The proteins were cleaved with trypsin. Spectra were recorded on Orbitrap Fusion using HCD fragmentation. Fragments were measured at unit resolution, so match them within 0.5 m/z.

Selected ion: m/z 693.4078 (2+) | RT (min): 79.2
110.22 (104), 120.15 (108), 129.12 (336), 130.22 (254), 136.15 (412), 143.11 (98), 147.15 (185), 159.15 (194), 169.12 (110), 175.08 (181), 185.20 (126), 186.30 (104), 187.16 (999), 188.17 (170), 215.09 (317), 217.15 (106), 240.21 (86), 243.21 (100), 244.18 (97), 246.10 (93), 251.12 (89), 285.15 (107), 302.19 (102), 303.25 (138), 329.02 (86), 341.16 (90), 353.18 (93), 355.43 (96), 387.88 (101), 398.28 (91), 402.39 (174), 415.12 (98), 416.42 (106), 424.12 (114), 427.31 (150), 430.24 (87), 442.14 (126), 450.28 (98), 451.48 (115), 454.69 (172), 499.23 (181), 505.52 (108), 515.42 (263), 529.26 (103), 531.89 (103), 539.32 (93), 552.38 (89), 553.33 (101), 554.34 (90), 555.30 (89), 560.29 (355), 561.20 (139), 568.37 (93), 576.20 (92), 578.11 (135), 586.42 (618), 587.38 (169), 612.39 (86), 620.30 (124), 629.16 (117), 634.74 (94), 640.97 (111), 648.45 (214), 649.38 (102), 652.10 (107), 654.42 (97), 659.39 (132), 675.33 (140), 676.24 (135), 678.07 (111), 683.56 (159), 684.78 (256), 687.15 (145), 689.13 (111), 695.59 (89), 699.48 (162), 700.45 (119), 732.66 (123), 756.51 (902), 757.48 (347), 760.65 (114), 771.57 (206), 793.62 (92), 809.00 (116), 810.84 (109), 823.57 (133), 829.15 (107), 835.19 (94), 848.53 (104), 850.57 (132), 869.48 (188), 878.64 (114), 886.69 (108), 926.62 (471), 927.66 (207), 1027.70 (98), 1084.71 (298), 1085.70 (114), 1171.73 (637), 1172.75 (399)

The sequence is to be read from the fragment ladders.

Precursor (2+) at m/z 693.4078: neutral mass 1384.801 Da.

In the y series, reading runs from the C-terminus and begins at water plus a proton (19.018):
y1 175.08: +156.06 = R
y2 303.25: +128.17 = K/Q
y3 402.39: +99.14 = V
y4 515.42: +113.03 = L/I
y5 586.42: +71.00 = A
y6 699.48: +113.06 = L/I
y7 756.51: +57.03 = G
y9 926.62: +170.11 = possibly A + V, or G + L/I
y10 1027.70: +101.08 = T
y11 1084.71: +57.01 = G
y12 1171.73: +87.02 = S
Gap from the last y ion to MH+: 214.08 = possibly D + V, or L/I + T

b ions, from the N-terminus, starting at a proton (1.007):
b2 215.09: +214.08 = possibly D + V, or L/I + T
b3 302.19: +87.10 = S

That gives (214.08 Da)SGT(170.11 Da)GLALV(K/Q)R; these steps do not settle the rest. L is written for L/I.

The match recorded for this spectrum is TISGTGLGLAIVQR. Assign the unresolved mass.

TI accounts for the 214.08 gap (calc. 214.132).
GL accounts for the 170.11 gap (calc. 170.106).
The peptide's calculated mass is 1384.804 Da.

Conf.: 99%
Fragment assignments: 175.08 y1+ +R; 303.25 y2+ +Q; 402.39 y3+ +V; 515.42 y4+ +I; 586.42 y5+ +A; 699.48 y6+ +L; 756.51 y7+ +G; 926.62 y9+ +GL; 1027.70 y10+ +T; 1084.71 y11+ +G; 1171.73 y12+ +S; 215.09 b2+ +TI; 302.19 b3+ +S; 568.37 y5-H2O+; 341.16 b4-H2O+; 499.23 b6-H2O+; 612.39 b7-H2O+; 187.16 a2+; 587.38 y5+ M+1; 757.48 y7+ M+1; 927.66 y9+ M+1; 1085.70 y11+ M+1; 1172.75 y12+ M+1